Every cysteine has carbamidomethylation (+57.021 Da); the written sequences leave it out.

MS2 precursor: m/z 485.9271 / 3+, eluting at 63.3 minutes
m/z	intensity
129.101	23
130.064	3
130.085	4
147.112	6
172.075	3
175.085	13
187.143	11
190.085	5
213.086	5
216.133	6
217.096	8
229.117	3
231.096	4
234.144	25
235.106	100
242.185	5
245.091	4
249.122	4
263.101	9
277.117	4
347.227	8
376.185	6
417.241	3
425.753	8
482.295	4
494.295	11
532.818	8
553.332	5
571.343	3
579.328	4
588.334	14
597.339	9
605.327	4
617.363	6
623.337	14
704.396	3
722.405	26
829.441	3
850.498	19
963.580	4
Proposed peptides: none found
Measured neutral mass: 1454.759 Da

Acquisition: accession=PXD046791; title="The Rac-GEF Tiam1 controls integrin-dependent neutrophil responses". This one is from Mus musculus. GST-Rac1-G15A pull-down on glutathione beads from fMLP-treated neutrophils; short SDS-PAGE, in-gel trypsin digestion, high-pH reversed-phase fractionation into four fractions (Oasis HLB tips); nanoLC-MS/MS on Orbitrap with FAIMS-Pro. The sample: material: neutrophils; treatment: fMLP; bait GST-Rac1-G15A; extract: GST-Rac1-G15A pull-down, high-pH reversed-phase fractions. The digestion used trypsin. Acquisition: HCD on Orbitrap Fusion Lumos.